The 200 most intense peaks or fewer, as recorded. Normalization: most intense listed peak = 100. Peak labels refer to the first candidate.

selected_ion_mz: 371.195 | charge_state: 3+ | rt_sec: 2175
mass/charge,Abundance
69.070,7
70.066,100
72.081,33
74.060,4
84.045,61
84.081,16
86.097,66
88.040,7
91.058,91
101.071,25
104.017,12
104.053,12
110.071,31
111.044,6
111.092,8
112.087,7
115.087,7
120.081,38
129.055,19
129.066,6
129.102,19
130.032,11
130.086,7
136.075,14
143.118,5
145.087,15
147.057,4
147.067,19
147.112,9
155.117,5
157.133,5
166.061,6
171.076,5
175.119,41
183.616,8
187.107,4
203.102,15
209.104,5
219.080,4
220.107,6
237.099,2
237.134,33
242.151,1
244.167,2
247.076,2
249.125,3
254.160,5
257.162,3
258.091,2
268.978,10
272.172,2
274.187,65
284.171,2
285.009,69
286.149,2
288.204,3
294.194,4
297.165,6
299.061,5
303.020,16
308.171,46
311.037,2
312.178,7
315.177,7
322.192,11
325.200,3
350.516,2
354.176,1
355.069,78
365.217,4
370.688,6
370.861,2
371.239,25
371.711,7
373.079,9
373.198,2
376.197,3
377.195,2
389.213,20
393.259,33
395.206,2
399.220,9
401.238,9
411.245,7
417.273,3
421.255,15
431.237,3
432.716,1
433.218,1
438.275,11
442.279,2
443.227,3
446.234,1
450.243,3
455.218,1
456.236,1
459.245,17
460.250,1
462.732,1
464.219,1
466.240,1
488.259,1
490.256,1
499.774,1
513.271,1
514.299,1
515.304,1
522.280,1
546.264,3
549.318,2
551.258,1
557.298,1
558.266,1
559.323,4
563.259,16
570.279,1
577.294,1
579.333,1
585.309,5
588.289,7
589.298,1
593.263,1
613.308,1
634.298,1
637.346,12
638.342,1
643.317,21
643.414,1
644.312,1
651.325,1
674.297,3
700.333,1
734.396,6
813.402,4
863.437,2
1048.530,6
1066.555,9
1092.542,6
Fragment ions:
V immonium: 72.081
Q-17 immonium: 84.045
L/I immonium: 86.097
D immonium: 88.040
Q immonium: 101.071
H immonium: 110.071
R-17 immonium: 112.087
y(1): 175.119
b(2): 237.134
y(2)-17: 257.162
y(2): 274.187
b(3): 308.171
y(3): 389.213
a(4): 393.259
b(4): 421.255
HAIQ internal: 450.243
b(5): 549.318
y(4): 563.259
y(5)-17: 674.297
Assignment: VHAIQC[Propionamide]DVR [very strong, 99%]
Formula: C46H78N16O14S
Cleavages seen: 7 of 8
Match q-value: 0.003
Source protein: 2,4-dienoyl-CoA reductase [(3E)-enoyl-CoA-producing], mitochondrial (DECR1, Q16698)
Organism: Homo sapiens
Precursor neutral mass: 1110.563 Da
Stretches of unproven order: V1-H2

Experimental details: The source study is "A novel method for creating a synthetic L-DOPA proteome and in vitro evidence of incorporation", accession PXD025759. The sample comes from Homo sapiens. Experimental condition: strain: SH-SY5Y; material: cell lysate tryptic digest (pooled, untreated cells); treatment: none (unconverted control digest); dose: none. The enzyme used for digestion was trypsin. The peptides were measured on Q Exactive.